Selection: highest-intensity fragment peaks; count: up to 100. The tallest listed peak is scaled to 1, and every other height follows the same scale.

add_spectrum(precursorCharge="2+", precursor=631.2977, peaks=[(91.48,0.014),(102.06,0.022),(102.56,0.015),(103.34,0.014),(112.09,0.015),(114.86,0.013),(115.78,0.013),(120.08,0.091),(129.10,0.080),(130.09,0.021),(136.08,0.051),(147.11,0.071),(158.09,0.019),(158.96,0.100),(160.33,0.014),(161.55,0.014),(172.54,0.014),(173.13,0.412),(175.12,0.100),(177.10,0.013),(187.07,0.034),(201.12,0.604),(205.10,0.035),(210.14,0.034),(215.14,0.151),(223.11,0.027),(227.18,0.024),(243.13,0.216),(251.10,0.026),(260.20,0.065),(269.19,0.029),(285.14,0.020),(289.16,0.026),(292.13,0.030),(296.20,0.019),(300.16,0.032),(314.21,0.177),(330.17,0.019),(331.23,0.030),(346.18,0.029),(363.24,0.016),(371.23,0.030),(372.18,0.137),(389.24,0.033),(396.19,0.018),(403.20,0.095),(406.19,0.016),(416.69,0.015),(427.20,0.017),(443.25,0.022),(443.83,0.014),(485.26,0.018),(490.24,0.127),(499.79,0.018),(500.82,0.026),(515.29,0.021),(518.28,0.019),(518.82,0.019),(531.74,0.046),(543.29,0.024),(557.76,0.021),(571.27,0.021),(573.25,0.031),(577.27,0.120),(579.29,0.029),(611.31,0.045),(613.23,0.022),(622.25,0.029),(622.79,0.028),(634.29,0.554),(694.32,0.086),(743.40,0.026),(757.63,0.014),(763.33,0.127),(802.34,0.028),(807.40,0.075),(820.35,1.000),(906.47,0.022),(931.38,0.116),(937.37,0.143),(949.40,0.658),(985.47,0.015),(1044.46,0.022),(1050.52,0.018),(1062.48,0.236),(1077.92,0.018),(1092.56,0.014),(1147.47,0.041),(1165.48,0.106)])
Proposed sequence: FGSYLDEM[Oxidation]KR [90%]
Modified residues: oxidation on M8 | Molecular formula: C55H84N14O18S | Theoretical neutral mass: 1260.5809 Da | Mass error: -0.0 ppm | Matched intensity: 9% | Bonds covered: 7 of 9 | From protein: Uncharacterized protein (NVIE_017410, A0A060HKK3) | Position in protein: 129-138 | Precursor neutral mass: 1260.581 Da | Order not shown by the fragments: E7-K9
Matched peaks:
E immonium 102.06
R-NH3 immonium 112.09
F immonium 120.08
Y immonium 136.08
y(1)-NH3 158.09
y(1) 175.12
a(2) 177.10
b(2) 205.10
b(3) 292.13
y(4)-CH4SO 515.29
y(9)(2+) 557.76
y(4) 579.29
y(5) 694.32
y(6)-CH4SO 743.40
y(6) 807.40
y(7)-CH4SO 906.47
y(9)-CH4SO 1050.52

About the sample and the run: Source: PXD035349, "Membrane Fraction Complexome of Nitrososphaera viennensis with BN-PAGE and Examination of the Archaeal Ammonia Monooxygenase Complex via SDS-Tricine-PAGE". Source species: Nitrososphaera viennensis EN76. Conditions of this sample: strain: EN76; material: membrane fraction; medium: freshwater medium with ammonium chloride and pyruvate; setting: continuous bioreactor culture; extract: n-dodecyl-beta-D-maltoside solubilised membrane proteins, gel bands. Protein cleavage by trypsin. Instrument used: Q Exactive HF. Charge deconvolution was applied to those fragments whose charge was readable.